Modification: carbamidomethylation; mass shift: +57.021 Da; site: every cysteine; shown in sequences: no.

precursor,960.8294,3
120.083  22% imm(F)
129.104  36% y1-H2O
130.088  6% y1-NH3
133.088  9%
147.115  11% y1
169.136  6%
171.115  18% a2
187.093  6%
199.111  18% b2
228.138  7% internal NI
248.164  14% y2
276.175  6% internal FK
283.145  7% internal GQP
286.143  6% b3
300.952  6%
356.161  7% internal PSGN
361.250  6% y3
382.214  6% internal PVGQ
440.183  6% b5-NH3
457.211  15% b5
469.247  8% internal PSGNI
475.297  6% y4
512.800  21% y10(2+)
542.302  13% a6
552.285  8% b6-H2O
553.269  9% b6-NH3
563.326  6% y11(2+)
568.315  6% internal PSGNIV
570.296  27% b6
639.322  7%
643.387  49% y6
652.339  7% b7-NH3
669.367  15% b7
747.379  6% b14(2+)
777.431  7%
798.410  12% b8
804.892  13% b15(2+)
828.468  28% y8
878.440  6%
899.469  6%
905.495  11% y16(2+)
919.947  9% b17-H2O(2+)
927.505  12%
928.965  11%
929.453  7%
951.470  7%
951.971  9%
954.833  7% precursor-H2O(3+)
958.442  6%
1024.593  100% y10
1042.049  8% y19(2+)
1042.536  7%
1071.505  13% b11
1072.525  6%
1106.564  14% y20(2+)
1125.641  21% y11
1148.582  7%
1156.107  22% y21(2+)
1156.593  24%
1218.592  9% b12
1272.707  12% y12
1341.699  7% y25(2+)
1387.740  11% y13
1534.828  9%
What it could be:
1. TPSGNIVETGDFKFDFTPVGQPANITK (confidence 0.98)
Precursor error: +11.2 ppm
Cleavages seen: 18 of 26
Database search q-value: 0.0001
Taxon: Brochothrix thermosphacta
Precursor neutral mass: 2879.466 Da
Residues whose order the peaks leave open: T1-P2, G4-N5, T9-D11, K13-F14, P18-V19, G20-Q21, P22-A23

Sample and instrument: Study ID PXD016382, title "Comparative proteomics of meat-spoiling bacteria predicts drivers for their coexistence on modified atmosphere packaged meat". Conditions of this sample: material: bacterial cells; medium: meat simulation medium; time: exponential growth phase. Protease for the digest: trypsin. Instrument: Q Exactive HF-X (fragmentation by HCD).